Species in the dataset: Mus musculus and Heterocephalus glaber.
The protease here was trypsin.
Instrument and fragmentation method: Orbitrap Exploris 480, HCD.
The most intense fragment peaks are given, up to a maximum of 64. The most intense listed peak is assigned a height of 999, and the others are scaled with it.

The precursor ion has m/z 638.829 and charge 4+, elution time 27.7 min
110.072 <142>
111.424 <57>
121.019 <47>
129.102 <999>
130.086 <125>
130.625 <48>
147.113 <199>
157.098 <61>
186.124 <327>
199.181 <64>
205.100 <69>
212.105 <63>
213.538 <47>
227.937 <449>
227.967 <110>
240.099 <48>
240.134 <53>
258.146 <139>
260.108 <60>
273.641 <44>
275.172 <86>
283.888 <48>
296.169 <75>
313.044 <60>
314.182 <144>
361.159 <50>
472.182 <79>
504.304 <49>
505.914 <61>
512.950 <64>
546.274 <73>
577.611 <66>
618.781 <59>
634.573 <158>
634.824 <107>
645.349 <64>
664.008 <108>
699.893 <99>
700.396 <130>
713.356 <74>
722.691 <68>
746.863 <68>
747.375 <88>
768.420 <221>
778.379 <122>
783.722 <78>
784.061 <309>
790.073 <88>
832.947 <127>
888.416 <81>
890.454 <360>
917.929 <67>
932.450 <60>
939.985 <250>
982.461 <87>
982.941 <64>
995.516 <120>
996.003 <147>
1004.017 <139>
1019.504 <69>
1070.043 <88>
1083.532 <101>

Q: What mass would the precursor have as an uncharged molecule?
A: A neutral mass of 2551.287 Da follows from (m/z − 1.00728) × 4.

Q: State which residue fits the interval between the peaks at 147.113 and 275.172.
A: A gap of 128.059 fits glutamine (Q), residue mass 128.059.

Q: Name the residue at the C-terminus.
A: Lysine, written K.

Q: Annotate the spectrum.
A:
| m/z | ion |
|---|---|
| 110.072 | imm(H) |
| 129.102 | y1-H2O |
| 130.086 | y1-NH3 |
| 147.113 | y1 |
| 186.124 | b2 |
| 258.146 | y2-NH3 |
| 260.108 | int. MQ |
| 273.641 | b5++ |
| 275.172 | y2 |
| 296.169 | b3-H2O |
| 314.182 | b3 |
| 546.274 | b5 |
| 634.573 | parent-NH3++++ |
| 634.824 | parent-NH3++++ isotope |
| 645.349 | y5 |
| 699.893 | y12++ |
| 700.396 | y12++ isotope |
| 713.356 | y18+++ |
| 768.420 | y13++ |
| 832.947 | y14++ |
| 888.416 | b8 |
| 890.454 | y15++ |
| 939.985 | y16++ |
| 995.516 | y17-NH3++ |
| 1004.017 | y17++ |

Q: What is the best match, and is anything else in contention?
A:
1) GKQTMQVDEHARPQTSLEQLQK (firm, 99%)

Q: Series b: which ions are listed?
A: b2, b3, b5 and b8.

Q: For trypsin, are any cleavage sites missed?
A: Total missed: 1 (after K2).

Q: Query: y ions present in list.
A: y1, y2, y5, y12, y13, y14, y15, y16, y17 and y18.

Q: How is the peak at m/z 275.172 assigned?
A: Assignment for m/z 275.172: y2, i.e. the last 2 residues (QK), charge 1+.